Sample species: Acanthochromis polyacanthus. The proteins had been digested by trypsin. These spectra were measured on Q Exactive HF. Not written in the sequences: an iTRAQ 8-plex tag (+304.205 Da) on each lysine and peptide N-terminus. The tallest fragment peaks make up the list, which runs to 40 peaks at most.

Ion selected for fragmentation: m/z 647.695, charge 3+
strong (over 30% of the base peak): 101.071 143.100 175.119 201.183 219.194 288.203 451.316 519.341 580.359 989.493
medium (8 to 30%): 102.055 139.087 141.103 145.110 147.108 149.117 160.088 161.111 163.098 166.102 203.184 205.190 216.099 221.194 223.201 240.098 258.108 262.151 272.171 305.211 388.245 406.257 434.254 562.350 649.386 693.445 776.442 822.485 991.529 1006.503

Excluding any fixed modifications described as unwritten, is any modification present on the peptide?
No, none.

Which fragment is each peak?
{"451.32": "y(1) +K", "580.36": "y(2) +E", "693.45": "y(3) +L", "822.49": "y(4) +E", "406.26": "b(1) +T", "519.34": "b(2) +L", "776.44": "b(4) +EQ", "991.53": "b(6) +SQ", "562.35": "y(2)-H2O", "101.07": "imm. Q", "102.06": "imm. E", "305.21": "intact tag"}

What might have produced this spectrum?
TLEQSQQELEK 0.99

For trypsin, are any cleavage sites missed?
No missed cleavages.

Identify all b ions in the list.
b1, b2, b4 and b6.